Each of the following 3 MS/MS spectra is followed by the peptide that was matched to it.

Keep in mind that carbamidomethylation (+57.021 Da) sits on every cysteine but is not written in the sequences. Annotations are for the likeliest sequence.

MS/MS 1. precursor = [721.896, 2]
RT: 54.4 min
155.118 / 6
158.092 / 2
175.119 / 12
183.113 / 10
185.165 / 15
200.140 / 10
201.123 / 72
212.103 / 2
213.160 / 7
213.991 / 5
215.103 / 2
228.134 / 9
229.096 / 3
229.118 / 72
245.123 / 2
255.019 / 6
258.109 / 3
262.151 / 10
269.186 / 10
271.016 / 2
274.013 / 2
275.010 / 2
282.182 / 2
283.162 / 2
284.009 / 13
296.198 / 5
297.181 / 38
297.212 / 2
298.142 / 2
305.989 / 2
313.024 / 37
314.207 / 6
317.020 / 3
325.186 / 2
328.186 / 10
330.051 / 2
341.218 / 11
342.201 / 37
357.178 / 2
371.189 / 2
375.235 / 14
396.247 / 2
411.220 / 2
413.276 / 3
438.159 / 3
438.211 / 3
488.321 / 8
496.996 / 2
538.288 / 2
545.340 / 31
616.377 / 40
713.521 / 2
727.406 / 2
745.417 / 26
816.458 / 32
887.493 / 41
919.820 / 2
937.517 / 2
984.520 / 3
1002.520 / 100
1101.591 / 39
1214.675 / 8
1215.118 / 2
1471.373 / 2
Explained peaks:
* 175.119 = y1
* 262.151 = y2
* 375.235 = y3
* 488.321 = y4
* 545.340 = y5
* 616.377 = y6
* 745.417 = y7
* 816.458 = y8
* 887.493 = y9
* 1002.520 = y10
* 1101.591 = y11
* 1214.675 = y12
* 229.118 = b2
* 342.201 = b3
* 158.092 = y1-NH3
* 245.123 = y2-NH3
* 727.406 = y7-H2O
* 538.288 = b5-H2O
* 201.123 = a2
* 314.207 = a3
* 185.165 = LV-CO internal
* 213.160 = LV internal
* 215.103 = VD internal
* 258.109 = DAA internal
* 328.186 = LVD internal
* 357.178 = VDAA internal
* 371.189 = EAGL internal
Sequence: N[Deamidated]LLVDAAEAGLLSR [firm, 99%]
Organism: Homo sapiens; Observed mass: 1441.777 Da

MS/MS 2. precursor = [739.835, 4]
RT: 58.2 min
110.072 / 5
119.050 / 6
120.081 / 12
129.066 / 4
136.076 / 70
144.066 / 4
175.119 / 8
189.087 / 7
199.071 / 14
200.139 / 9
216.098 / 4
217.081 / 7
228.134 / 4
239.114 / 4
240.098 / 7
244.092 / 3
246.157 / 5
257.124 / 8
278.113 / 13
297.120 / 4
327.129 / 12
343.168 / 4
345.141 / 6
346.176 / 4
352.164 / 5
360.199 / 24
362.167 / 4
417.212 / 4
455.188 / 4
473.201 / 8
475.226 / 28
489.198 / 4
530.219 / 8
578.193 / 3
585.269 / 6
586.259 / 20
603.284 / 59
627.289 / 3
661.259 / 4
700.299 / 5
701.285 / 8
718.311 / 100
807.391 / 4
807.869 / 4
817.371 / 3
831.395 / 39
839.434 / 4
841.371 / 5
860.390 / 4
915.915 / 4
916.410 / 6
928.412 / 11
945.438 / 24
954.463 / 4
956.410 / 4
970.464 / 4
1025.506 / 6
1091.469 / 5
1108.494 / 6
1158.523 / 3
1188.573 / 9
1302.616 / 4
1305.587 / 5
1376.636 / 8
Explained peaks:
* 175.119 = y1
* 246.157 = y2
* 360.199 = y3
* 475.226 = y4
* 603.284 = y5
* 718.311 = y6
* 831.395 = y7
* 945.438 = y8
* 1108.494 = y9
* 217.081 = b2
* 345.141 = b3
* 473.201 = b4
* 530.219 = b5
* 661.259 = b6
* 343.168 = y3-NH3
* 585.269 = y5-H2O
* 586.259 = y5-NH3
* 700.299 = y6-H2O
* 701.285 = y6-NH3
* 928.412 = y8-NH3
* 1091.469 = y9-NH3
* 199.071 = b2-H2O
* 327.129 = b3-H2O
* 455.188 = b4-H2O
* 915.915 = b17-H2O++
* 189.087 = a2
* 200.139 = NL-CO internal
* 216.098 = DQ-CO internal
* 228.134 = NL internal
* 244.092 = DQ internal
* 257.124 = QQ internal
* 278.113 = YN internal
* 110.072 = immonium H
* 120.081 = immonium F
* 136.076 = immonium Y
* 916.410 = b17-H2O++ iso1
Sequence: DTQQGMYDAVLHVGDFAYNLDQDNAR [firm, 99%]
Organism: Homo sapiens; Observed mass: 2955.311 Da

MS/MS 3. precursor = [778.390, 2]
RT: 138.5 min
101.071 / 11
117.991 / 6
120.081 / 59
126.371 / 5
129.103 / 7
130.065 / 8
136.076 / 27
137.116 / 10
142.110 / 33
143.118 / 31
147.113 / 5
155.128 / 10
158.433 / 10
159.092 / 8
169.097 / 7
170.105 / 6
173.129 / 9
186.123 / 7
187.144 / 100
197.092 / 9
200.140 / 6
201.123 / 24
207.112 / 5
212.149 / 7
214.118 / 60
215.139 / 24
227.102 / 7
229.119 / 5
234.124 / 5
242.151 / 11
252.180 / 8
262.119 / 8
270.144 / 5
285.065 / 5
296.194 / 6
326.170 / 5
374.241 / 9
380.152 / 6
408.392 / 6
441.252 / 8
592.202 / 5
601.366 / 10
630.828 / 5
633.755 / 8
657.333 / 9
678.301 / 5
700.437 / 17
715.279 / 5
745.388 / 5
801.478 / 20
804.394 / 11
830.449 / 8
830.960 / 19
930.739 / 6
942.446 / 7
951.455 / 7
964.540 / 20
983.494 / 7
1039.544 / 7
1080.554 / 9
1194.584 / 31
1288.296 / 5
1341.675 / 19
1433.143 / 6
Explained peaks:
* 147.113 = y1
* 374.241 = y4
* 601.366 = y6
* 700.437 = y7
* 801.478 = y8
* 964.540 = y9
* 1194.584 = y11
* 1341.675 = y12
* 214.118 = b2
* 129.103 = y1-H2O
* 197.092 = b2-NH3
* 186.123 = a2
* 120.081 = immonium F
* 136.076 = immonium Y
Sequence: VNFDDYTVNLGGLK with an M+1 precursor [good, 90%]
Organism: Homo sapiens; Observed mass: 1554.765 Da (M+1 peak)

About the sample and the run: The origin of the sample is Homo sapiens. Digestion protease: trypsin. Fragmentation mode: HCD.